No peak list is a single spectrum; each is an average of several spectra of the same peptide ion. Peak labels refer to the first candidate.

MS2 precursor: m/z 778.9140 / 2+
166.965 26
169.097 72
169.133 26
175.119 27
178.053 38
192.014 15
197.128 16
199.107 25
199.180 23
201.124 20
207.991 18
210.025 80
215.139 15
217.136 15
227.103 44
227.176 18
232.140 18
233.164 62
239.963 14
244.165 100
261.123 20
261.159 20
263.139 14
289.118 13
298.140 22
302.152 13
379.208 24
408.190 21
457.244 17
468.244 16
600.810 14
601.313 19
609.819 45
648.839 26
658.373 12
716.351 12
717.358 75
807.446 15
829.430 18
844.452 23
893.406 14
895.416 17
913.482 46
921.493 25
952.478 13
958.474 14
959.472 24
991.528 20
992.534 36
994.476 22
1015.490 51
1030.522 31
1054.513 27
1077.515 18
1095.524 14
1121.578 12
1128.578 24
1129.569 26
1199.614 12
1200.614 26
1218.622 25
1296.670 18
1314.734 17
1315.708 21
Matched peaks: 233.164: a2 | 244.165: y2 | 261.159: b2 | 468.244: int(PAIGE) | 601.313: y5 | 648.839: y12 2+ | 716.351: y6 | 829.430: y7 | 958.474: y8 | 1015.490: y9 | 1128.578: y10 | 1129.569: y10 isotope | 1199.614: y11 | 1296.670: y12
Suggested sequence: FLPAIGEIDELDPK
Chance of being right: 99%
Modifications: none | Molecular formula: C72H113N15O23 | Explained intensity: 25% | Source protein: 2-oxoglutarate dehydrogenase E1 component (sucA, P0AFG3) | Position in protein: 799-812 | Protein's organism: Escherichia coli

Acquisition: The sample was obtained from Escherichia coli. Dissociation method: HCD.